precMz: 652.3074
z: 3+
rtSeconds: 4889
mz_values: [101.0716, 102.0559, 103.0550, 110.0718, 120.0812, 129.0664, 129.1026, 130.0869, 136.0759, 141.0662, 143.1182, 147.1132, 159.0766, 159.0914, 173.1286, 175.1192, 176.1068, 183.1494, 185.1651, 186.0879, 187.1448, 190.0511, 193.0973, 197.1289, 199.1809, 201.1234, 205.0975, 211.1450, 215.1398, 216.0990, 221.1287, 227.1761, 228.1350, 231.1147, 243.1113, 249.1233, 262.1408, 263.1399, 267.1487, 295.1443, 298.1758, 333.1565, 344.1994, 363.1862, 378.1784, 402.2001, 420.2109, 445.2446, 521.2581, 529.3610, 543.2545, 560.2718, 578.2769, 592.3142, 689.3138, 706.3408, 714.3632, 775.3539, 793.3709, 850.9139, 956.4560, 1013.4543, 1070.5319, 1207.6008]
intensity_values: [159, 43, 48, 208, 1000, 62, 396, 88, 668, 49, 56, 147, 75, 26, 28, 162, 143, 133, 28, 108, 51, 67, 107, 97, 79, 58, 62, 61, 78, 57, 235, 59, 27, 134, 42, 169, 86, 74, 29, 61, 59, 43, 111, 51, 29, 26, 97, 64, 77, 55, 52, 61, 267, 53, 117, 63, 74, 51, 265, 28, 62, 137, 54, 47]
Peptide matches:
1. FTLTFFGQGYSQGTGTDK, 90%
Molecular formula: C89H127N21O29
Matched intensity: 73%
Backbone bonds with an ion: 10 of 17
Precursor neutral mass: 1953.900 Da
Fragment assignments:
101.0716: imm(Q)
120.0812: imm(F)
129.1026: y1-H2O
130.0869: y1-NH3
136.0759: imm(Y)
141.0662: int GT-H2O
147.1132: y1
159.0766: int GT
186.0879: int GQ
187.1448: int TL-CO
197.1289: int TL-H2O
205.0975: int FG
215.1398: int TL
216.0990: int SQ
221.1287: a2
231.1147: b2-H2O
243.1113: int GQG
249.1233: b2
262.1408: y2
267.1487: int FF-CO
295.1443: int FF
333.1565: int FGQ
344.1994: b3-H2O
363.1862: y3
402.2001: y4-H2O
420.2109: y4
445.2446: b4-H2O
521.2581: y5
560.2718: y6-H2O
578.2769: y6
592.3142: b5-H2O
689.3138: y7-NH3
706.3408: y7
775.3539: y8-H2O
793.3709: y8
1013.4543: y10

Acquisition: Species: Homo sapiens. These are HCD spectra.